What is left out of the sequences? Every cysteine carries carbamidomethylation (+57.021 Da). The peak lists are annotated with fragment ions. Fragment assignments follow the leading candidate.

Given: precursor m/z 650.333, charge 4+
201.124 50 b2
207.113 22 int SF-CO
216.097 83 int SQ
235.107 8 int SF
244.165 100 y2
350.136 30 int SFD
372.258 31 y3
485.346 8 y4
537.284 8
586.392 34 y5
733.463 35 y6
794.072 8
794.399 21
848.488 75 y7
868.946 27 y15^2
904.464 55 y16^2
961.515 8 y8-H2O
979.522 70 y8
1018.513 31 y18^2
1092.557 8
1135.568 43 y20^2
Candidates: {"ISQSFDIASKEQGEVMDFTLKPK": "99%"}
Calculated mass: 2597.3047 Da
Bonds covered: 12 of 22
Protein: Outer-membrane lipoprotein carrier protein (lolA, Q88FS9)
Position in protein: 123-145

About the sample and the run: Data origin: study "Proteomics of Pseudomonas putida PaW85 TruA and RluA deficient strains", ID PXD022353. Material from Pseudomonas putida KT2440 was analysed. Sample conditions: strain: PaW85 (KT2440 isogenic); material: whole cells; genotype: wild type; medium: M9 glucose + casamino acids; time: mid-log phase. Digested with trypsin. The data come from LTQ Orbitrap XL.